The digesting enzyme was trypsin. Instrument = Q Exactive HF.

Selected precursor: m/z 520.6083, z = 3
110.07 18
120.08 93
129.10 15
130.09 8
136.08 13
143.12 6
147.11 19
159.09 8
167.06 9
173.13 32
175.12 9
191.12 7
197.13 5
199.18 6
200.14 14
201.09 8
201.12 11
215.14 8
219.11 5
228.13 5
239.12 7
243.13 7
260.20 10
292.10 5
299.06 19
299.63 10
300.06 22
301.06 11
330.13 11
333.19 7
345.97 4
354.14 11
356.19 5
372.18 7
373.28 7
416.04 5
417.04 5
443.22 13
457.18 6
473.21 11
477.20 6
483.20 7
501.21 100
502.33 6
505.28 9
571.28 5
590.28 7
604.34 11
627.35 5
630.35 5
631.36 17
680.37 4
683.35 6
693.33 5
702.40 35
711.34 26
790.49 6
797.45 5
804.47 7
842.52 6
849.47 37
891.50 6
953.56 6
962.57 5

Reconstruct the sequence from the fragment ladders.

Precursor record: m/z 520.6083 | charge 3+ | neutral mass 1558.803 Da.

y-ion series, C-terminus onward, starting at 19.018 (water plus a proton):
y1 147.11: +128.09 = K
y2 260.20: +113.09 = L/I
y3 373.28: +113.08 = L/I
y4 502.33: +129.05 = E
y5 631.36: +129.03 = E
y6 702.40: +71.04 = A
y7 849.47: +147.07 = F
Going from the last y ion to the whole peptide (MH+): 710.34 = residues not identified by this step

b ladder from the N-terminus, baseline proton = 1.007:
b2 239.12: +238.11 = perhaps H + T (order unknown)
b3 354.14: +115.02 = D
b4 501.21: +147.07 = F
b6 711.34: +210.13 = perhaps L/I + P (order unknown)

Partial sequence: {238.11}DF{210.13}FAEELLK. Leu and Ile weigh the same, so both are written L.

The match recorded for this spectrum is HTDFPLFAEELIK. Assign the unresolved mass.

Gap 238.11 -> HT (238.107)
Gap 210.13 -> PL (210.137)
The peptide's calculated mass is 1558.803 Da.

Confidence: 99%
Peaks accounted for: 110.07 H immonium; 120.08 F immonium; 129.10 y_1-H2O; 130.09 y_1-NH3; 147.11 y_1; 191.12 internal-FA-CO; 201.09 internal-AE; 215.14 internal-EL-CO; 219.11 internal-FA; 239.12 b_2; 243.13 internal-EL; 260.20 y_2; 299.63 b_5^2; 330.13 internal-AEE; 354.14 b_3; 372.18 internal-EEL; 373.28 y_3; 443.22 internal-AEEL; 473.21 a_4; 477.20 internal-FAEE; 483.20 b_4-H2O; 501.21 b_4; 502.33 y_4; 631.36 y_5; 683.35 a_6; 693.33 b_6-H2O; 702.40 y_6; 711.34 b_6; 849.47 y_7